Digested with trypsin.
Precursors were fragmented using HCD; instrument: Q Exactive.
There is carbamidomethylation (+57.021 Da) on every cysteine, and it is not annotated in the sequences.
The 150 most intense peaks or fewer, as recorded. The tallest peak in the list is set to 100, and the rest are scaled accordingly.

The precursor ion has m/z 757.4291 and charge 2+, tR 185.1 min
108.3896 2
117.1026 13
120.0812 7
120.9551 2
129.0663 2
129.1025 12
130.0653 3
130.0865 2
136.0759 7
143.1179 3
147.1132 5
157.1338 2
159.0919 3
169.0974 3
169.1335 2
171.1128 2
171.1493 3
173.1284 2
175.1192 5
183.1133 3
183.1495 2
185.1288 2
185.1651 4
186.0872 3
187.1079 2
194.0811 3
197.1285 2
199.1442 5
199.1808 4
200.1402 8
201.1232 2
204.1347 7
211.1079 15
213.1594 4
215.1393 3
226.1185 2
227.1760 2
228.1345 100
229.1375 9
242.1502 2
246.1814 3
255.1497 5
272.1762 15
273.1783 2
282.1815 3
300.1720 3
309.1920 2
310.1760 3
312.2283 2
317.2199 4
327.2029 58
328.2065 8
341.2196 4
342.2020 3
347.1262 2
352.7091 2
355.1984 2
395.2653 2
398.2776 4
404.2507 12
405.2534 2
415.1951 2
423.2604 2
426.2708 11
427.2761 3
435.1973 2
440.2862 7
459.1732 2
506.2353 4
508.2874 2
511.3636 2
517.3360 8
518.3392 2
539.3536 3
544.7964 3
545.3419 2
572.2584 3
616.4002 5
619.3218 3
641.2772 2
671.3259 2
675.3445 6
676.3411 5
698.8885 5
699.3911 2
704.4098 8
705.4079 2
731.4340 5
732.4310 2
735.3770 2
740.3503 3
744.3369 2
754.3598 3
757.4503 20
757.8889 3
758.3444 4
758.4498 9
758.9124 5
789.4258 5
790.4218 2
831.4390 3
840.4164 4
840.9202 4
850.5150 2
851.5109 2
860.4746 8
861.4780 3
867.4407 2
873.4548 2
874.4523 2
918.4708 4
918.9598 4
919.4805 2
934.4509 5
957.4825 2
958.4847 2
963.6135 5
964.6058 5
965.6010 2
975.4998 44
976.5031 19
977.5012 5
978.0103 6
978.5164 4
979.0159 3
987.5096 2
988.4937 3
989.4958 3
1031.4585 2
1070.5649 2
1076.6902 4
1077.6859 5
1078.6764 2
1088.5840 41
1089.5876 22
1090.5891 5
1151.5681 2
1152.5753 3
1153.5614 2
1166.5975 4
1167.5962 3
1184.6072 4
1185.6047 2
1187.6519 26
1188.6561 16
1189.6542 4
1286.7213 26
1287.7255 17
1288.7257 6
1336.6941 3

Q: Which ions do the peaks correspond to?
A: b2 at 228.13, b3 at 327.20, y9 at 975.50, y10 at 1088.58, y12 at 1286.72, y11 at 1187.65, y10 iso1 at 1089.59, y9 iso1 at 976.50, y12 iso1 at 1287.73, y11 iso1 at 1188.66, b2-NH3 at 211.11, y4 at 404.25, y1-H2O at 129.10, b4 at 426.27, b2 iso1 at 229.14, b3 iso1 at 328.21, y8 at 860.47, y5 at 517.34, a2 at 200.14, int. QVVL at 440.29, y2 at 204.13, y12 iso2 at 1288.73, y10 iso2 at 1090.59, y9 iso2 at 977.50, y6 at 616.40, y13-H2O²⁺ at 698.89, y1 at 147.11, int. VV at 199.14, y7 at 731.43, a4 at 398.28, y11 iso2 at 1189.65, int. VL-CO at 185.17, y3 at 317.22, int. VL at 213.16, y8 iso1 at 861.48, b3-NH3 at 310.18, int. VV-CO at 171.15, int. LG-CO at 143.12, y10²⁺ at 544.80, int. LS-H2O at 183.11, b4 iso1 at 427.28, b5 at 539.35, int. LS at 201.12, y13-H2O²⁺ iso1 at 699.39, int. VVL at 312.23, y5 iso1 at 518.34, y1-NH3 at 130.09, y10-H2O at 1070.56, int. N[Deamidated]EDV at 459.17, y9-H2O iso1 at 958.48, int. LS-CO at 173.13, y7 iso1 at 732.43, y4 iso1 at 405.25, int. LG at 171.11, y9-H2O at 957.48, y2-NH3 at 187.11, b3-H2O at 309.19, a5 at 511.36

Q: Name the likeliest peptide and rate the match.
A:
- VQVVLN[Deamidated]EDVLSLGK (0.99)

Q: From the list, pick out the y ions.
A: y1, y2, y3, y4, y5, y6, y7, y8, y9, y10, y11 and y12.

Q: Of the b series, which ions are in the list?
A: b2, b3, b4 and b5.

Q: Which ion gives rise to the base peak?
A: The signal at m/z 228.1345 corresponds to b2, namely the first 2 residues (VQ), charge 1+.

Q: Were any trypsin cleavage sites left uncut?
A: None.